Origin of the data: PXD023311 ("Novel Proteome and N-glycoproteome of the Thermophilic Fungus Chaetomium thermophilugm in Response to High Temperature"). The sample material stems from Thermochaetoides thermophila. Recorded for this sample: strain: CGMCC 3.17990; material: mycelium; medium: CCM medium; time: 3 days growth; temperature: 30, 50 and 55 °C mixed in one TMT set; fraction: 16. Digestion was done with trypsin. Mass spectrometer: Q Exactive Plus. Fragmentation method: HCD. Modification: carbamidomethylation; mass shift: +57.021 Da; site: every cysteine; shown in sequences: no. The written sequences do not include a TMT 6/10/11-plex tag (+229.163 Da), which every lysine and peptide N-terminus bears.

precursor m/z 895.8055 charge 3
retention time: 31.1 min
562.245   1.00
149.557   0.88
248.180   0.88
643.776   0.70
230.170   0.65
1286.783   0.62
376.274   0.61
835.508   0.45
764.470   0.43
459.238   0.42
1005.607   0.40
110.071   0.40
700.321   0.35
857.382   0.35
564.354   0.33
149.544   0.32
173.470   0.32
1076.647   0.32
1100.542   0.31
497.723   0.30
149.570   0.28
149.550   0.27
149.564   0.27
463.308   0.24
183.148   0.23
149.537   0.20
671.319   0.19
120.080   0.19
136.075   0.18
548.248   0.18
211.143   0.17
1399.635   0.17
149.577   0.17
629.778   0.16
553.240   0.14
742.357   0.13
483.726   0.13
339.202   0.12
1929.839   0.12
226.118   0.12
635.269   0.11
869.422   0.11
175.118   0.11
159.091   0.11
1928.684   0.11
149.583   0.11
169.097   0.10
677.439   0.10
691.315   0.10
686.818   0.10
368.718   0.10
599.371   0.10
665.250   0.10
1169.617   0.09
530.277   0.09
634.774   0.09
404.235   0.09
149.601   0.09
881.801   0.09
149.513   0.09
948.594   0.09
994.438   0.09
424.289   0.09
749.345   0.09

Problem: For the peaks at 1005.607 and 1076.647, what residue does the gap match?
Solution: That is a gap of 71.040, so it matches alanine (A) (residue mass 71.037).

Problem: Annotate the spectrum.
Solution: 110.071 = Imm-H, 136.075 = Imm-Y, 183.148 = internal LP-CO, 211.143 = internal LP, 230.170 = tag ion, 339.202 = internal PIAG, 376.274 = y1, 459.238 = b2, 463.308 = y2, 497.723 = b7++, 553.240 = b8-H2O++, 562.245 = b8++, 564.354 = y3, 634.774 = b9-H2O++, 635.269 = b9-NH3++, 643.776 = b9++, 665.250 = internal PDAN(+0.98)HE, 671.319 = b4, 677.439 = y4, 691.315 = b10-H2O++, 700.321 = b10++, 742.357 = b5, 764.470 = y5, 835.508 = y6, 857.382 = b6, 869.422 = b14++, 948.594 = y7, 994.438 = b7, 1005.607 = y8, 1076.647 = y9, 1286.783 = y11, 1399.635 = b10

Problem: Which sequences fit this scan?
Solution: NDPDAN(+0.98)HEYLPIAGLASLTSK, probability 99%

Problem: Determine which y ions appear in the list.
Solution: y1, y2, y3, y4, y5, y6, y7, y8, y9 and y11.